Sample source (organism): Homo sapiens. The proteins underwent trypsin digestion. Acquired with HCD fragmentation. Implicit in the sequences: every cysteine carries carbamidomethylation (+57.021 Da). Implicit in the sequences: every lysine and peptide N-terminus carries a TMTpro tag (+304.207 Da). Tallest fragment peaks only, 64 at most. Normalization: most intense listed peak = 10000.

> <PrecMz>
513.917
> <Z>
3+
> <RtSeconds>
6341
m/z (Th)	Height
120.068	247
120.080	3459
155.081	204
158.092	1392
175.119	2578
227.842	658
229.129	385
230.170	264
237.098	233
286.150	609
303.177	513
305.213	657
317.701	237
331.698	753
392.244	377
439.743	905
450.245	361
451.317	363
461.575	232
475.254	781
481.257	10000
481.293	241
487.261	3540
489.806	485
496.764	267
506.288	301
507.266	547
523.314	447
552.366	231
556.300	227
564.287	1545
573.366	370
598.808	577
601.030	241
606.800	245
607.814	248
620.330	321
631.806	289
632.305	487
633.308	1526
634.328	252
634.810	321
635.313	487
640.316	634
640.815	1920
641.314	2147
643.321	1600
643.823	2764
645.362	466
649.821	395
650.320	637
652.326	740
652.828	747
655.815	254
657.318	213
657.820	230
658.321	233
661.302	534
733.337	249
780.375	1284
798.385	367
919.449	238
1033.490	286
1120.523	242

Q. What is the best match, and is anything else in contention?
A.
1) SNRFS(ph)GGFGAR [near certain]

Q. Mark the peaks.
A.
imm. F 120.080
y1-NH3 158.092
y1 175.119
y2-NH3 229.129
y3-NH3 286.150
y3 303.177
intact tag 305.213
b3^2+ 331.698
b1 392.244
b5-H3PO4^2+ 439.743
y4 450.245
p-H3PO4^3+ 481.257
b7-H3PO4^2+ 496.764
b2 506.288
y5 507.266
y6 564.287
b9-H3PO4^2+ 598.808
y7-H3PO4 633.308
b10-H3PO4^2+ 634.328
b3-NH3 645.362
y8-H3PO4 780.375

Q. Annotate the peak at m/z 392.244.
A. You are looking at b1 at m/z 392.244, which corresponds to the first residue (S), charge 1+.

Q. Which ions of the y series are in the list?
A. y1, y3, y4, y5 and y6.

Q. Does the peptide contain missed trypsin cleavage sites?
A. It contains 1, located after R3.